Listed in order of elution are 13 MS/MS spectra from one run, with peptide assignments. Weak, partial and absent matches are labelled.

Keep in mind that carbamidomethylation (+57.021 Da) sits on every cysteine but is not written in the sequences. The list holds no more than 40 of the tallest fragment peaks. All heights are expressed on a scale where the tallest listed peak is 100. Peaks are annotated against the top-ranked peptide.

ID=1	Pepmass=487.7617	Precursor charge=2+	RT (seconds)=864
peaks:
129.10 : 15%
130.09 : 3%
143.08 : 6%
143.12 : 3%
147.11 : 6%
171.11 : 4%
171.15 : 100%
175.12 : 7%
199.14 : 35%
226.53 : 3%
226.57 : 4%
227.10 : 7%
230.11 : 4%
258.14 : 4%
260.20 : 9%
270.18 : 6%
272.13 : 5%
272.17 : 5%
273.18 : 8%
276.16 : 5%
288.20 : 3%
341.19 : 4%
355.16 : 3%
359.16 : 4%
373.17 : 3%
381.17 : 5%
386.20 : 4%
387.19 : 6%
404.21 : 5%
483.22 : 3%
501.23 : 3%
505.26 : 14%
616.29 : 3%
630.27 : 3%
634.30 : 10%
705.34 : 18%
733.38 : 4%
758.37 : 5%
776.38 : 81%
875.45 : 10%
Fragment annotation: 147.11 is y_1 +K, 276.16 is y_2 +E, 129.10 is y_1-18, 130.09 is y_1-17, 258.14 is y_2-18, 355.16 is b_3-17
First choice: KNEVDLEK
Assignment confidence: 0.50
Lower-ranked matches: none close

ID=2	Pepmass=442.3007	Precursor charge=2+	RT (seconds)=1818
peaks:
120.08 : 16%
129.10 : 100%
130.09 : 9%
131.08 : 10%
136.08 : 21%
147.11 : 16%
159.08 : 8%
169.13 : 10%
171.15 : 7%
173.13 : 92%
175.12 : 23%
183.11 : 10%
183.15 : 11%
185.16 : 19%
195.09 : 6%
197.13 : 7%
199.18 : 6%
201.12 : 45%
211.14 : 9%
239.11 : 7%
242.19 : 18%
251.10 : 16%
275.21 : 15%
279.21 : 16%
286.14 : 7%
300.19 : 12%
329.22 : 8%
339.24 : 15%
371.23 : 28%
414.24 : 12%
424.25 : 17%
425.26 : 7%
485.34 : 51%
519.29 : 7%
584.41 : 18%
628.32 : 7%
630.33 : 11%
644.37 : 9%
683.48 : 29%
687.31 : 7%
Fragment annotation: 147.11 is y_1 +K, 275.21 is y_2 +K, 485.34 is y_4 +PL, 584.41 is y_5 +V, 683.48 is y_6 +V, 201.12 is b_2 +SL, 300.19 is b_3 +V, 129.10 is y_1-18, 130.09 is y_1-17, 183.11 is b_2-18, 173.13 is a_2, 169.13 is internal-VP-28, 183.15 is internal-PL-28, 197.13 is internal-VP, 211.14 is internal-PL, 242.19 is internal-LK, 339.24 is internal-PLK
First choice: SLVVPLKK
Assignment confidence: 0.85
Lower-ranked matches: none close
Formula: C42H78N10O10; Protein: Large ribosomal subunit protein uL2 (rplB, H9UD94); Residues whose order the peaks leave open: S1-L2, P5-L6

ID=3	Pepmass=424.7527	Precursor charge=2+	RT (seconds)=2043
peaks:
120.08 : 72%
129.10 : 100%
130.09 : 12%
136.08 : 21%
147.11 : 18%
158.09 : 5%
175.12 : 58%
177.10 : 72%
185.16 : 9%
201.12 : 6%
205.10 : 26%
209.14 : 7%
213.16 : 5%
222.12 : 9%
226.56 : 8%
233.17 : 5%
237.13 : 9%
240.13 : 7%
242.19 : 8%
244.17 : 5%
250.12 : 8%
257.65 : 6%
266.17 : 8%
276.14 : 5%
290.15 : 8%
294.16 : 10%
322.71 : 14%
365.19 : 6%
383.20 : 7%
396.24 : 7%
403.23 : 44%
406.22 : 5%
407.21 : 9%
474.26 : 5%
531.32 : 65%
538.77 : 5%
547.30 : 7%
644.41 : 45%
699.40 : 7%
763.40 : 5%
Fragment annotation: 175.12 is y_1 +R, 290.15 is y_2 +D, 403.23 is y_3 +I, 531.32 is y_4 +K, 266.17 is y_4^2+, 644.41 is y_5 +L, 322.71 is y_5^2+, 396.24 is y_6^2+ +F, 205.10 is b_2 +GF, 158.09 is y_1-17, 257.65 is y_4-17^2+, 177.10 is a_2, 242.19 is internal-LK, 120.08 is imm. F
First choice: GFLKIDR
Assignment confidence: 0.98
Lower-ranked matches: none close
Formula: C39H65N11O10; Protein: Peptidase family protein (Ferpe_1936, H9UEP2); Residues whose order the peaks leave open: none

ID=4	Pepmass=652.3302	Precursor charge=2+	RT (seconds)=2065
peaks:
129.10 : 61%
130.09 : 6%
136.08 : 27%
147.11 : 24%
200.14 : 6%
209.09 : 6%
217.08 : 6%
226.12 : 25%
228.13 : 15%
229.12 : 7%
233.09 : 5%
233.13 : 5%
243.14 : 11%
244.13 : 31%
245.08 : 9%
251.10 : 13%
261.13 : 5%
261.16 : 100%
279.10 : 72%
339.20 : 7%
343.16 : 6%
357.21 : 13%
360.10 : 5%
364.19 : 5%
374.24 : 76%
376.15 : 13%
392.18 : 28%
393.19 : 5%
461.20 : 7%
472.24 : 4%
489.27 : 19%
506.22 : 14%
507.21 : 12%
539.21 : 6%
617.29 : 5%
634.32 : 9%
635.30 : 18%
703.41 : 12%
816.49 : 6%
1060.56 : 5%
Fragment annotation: no ion series assigned
First choice: unidentified

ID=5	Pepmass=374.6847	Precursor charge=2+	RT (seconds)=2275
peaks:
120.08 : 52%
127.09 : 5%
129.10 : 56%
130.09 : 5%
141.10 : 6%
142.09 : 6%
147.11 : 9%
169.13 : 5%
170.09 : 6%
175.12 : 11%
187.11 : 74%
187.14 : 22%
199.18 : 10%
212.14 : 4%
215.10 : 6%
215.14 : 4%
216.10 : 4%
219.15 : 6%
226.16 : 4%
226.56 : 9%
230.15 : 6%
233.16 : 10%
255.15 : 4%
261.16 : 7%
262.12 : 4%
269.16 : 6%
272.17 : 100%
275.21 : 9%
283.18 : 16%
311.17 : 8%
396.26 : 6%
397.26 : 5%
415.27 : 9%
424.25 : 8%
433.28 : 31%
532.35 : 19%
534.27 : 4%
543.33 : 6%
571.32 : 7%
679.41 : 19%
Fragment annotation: no ion series assigned
First choice: not identified

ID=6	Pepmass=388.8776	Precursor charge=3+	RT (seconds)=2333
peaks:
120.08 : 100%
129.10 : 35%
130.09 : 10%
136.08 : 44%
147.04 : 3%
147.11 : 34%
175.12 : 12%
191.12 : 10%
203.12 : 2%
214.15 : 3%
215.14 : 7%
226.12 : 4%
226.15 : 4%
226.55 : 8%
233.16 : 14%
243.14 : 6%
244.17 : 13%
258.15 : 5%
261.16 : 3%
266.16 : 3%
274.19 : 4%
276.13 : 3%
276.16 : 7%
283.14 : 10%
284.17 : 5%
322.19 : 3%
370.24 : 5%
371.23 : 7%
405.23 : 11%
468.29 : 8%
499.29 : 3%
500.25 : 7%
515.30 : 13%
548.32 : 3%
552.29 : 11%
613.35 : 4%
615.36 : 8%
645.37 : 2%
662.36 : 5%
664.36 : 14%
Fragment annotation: 175.12 is y_1 +R, 274.19 is y_2 +V, 405.23 is y_3 +M, 203.12 is y_3^2+, 552.29 is y_4 +F, 500.25 is b_4, 226.12 is b_2-17, 120.08 is imm. F
First choice: KNQELFMVR
Assignment confidence: 0.75
Lower-ranked matches: none close

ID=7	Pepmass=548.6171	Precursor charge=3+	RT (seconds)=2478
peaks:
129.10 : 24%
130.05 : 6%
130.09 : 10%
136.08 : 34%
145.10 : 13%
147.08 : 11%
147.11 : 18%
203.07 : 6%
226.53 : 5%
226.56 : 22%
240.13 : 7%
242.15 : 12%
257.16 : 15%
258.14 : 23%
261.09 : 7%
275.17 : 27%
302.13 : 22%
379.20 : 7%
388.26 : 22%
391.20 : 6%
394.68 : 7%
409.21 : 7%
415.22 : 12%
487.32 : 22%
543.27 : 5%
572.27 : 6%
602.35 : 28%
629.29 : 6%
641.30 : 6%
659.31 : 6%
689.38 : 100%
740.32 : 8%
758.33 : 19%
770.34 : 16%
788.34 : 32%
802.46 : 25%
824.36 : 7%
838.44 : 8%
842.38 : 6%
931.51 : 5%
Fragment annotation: no ion series assigned
First choice: unknown

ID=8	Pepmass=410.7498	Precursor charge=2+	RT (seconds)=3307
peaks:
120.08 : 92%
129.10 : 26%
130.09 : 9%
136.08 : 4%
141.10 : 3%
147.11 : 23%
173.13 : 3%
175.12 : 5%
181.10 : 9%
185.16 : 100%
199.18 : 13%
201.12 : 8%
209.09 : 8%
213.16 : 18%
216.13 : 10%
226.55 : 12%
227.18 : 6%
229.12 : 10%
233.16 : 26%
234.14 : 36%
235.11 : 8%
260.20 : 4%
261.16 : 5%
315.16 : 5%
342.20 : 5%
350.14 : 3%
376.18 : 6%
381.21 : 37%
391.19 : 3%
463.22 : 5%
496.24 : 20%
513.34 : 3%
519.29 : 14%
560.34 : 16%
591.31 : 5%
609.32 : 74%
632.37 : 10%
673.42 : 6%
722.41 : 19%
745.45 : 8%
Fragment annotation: 147.11 is y_1 +K, 560.34 is y_5, 673.42 is y_6 +L, 261.16 is b_2 +FL, 129.10 is y_1-18, 130.09 is y_1-17, 233.16 is a_2, 120.08 is imm. F
First choice: FLSLNVK
Assignment confidence: 0.35
Lower-ranked matches: none close

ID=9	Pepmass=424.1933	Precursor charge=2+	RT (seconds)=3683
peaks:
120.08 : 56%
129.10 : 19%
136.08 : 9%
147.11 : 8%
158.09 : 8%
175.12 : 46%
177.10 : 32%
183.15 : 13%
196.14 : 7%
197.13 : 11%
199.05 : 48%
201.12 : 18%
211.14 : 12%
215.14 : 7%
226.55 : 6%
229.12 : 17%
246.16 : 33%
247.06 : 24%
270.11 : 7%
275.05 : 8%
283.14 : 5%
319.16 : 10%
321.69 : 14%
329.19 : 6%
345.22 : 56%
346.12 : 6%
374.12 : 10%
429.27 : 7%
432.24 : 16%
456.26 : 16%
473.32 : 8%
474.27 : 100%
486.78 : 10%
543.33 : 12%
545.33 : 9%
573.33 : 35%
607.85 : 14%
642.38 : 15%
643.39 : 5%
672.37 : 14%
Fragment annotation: no ion series assigned
First choice: unknown

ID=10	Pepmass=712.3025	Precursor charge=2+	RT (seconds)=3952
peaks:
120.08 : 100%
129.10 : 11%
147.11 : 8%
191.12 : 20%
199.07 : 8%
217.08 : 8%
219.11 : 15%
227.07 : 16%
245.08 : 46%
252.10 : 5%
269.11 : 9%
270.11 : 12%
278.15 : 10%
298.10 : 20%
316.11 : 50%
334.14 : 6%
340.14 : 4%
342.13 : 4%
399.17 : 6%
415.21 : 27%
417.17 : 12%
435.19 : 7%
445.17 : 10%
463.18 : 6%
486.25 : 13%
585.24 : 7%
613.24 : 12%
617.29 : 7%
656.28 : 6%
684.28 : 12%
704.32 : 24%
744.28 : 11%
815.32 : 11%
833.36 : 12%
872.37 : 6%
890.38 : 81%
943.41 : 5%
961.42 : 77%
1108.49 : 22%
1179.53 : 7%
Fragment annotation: no ion series assigned
First choice: no confident match

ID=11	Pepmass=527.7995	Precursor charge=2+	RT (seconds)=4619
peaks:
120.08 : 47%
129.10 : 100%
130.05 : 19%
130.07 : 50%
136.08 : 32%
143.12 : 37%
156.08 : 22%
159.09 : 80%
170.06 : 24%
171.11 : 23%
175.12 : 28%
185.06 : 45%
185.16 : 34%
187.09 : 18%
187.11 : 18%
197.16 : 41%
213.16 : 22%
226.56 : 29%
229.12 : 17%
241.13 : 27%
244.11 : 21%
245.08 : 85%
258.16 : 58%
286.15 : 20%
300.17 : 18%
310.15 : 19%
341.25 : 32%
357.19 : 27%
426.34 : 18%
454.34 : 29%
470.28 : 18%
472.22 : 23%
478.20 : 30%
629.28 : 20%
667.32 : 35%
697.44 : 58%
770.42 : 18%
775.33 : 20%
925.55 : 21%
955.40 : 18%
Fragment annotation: 925.55 is y_7, 245.08 is b_2 +ED, 667.32 is b_5 +FFK, 129.10 is y_1-18, 120.08 is imm. F
First choice: EDFFKKLK
Assignment confidence: 0.30
Lower-ranked matches: none close

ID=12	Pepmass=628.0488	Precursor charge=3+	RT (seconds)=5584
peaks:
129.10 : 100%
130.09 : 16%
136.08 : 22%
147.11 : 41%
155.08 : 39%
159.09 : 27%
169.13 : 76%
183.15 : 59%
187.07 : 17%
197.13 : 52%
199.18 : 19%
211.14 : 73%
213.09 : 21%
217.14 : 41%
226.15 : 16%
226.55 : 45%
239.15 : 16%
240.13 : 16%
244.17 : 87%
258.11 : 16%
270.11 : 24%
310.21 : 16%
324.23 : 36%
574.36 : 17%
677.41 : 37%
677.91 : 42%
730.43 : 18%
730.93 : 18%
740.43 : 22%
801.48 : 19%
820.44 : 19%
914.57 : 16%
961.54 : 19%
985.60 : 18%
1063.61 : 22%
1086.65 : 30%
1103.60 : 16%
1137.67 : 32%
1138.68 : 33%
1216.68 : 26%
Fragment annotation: 147.11 is y_1 +K, 244.17 is y_2 +P, 1063.61 is y_9, 730.43 is y_13^2+, 197.13 is b_2 +VP, 310.21 is b_3 +I, 129.10 is y_1-18, 130.09 is y_1-17, 226.15 is y_2-18, 169.13 is a_2, 324.23 is internal-PIL, 159.09 is imm. W, 730.93 is y_13^2+ M+1
First choice: VPILPVSIWGNHLVIPK
Assignment confidence: 0.90
Lower-ranked matches: none close
Formula: C92H148N22O20; Protein: 1-acyl-sn-glycerol-3-phosphate acyltransferase (Ferpe_1315, H9UCZ9); Residues whose order the peaks leave open: V1-P2, P5-I8, W9-I15

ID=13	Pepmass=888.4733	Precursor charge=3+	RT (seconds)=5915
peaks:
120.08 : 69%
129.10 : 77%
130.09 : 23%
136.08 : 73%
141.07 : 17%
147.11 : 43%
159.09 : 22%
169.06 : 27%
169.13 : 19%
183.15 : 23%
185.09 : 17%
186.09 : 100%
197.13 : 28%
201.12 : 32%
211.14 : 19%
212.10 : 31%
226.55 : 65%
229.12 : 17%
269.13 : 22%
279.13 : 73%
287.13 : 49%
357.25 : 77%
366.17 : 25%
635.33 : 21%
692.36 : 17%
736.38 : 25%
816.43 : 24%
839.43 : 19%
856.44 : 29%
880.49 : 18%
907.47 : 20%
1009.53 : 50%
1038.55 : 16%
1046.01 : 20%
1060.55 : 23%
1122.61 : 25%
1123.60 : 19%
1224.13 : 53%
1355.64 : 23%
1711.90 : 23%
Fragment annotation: no ion series assigned
First choice: unknown

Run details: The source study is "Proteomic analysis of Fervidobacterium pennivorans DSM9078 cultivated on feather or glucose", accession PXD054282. Material from Fervidobacterium pennivorans DSM 9078 was analysed. The study asks which enzymes the thermophilic anaerobe Fervidobacterium pennivorans DSM 9078 uses to degrade chicken feather keratin. Cells were grown with feather or glucose as the sole carbon source, and both the cellular proteome and the exoproteome were analysed by label-free shotgun proteomics. Conditions of this sample: strain: DSM 9078; genome: CP003260. The protease here was trypsin. MS instrument: Orbitrap Exploris 480.